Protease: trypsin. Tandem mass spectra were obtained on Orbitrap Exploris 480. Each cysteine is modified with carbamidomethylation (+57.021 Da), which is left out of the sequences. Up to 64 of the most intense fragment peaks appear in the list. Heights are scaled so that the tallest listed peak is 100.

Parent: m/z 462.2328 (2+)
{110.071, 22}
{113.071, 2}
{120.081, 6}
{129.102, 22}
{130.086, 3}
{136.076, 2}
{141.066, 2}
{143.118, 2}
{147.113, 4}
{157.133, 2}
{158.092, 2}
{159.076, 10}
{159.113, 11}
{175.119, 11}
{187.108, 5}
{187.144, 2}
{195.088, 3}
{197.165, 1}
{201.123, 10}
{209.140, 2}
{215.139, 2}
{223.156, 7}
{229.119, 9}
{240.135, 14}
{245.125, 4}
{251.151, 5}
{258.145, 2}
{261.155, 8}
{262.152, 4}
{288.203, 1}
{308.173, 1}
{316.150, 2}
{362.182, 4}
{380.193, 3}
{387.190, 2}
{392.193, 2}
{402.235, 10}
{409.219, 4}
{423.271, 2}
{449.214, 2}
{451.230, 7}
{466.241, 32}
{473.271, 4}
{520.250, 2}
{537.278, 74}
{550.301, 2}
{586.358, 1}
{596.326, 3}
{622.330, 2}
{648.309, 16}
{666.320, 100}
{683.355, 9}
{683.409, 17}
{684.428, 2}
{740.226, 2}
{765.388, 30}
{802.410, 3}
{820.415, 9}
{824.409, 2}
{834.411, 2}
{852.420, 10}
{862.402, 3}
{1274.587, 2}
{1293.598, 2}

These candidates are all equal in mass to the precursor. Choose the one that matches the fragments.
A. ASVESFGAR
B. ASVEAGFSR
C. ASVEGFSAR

ASVEAGFSR, listed as B. Matched b and y fragment ions: 8 for A, 11 for B and 8 for C.

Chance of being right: 99%
Annotated peaks:
120.08  imm(F)
141.07  b2-H2O+
158.09  y1-NH3+
159.08  b2+
159.11  SV-CO internal
175.12  y1+
187.11  SV internal
201.12  VE-CO internal
229.12  VE internal
240.14  b3-H2O+
245.13  y2-NH3+
258.15  b3+
262.15  y2+
316.15  SVE internal
387.19  b4+
392.19  y3-NH3+
409.22  y3+
449.21  y4-NH3+
466.24  y4+
520.25  y5-NH3+
537.28  y5+
648.31  y6-H2O+
666.32  y6+
765.39  y7+
834.41  y8-H2O+
852.42  y8+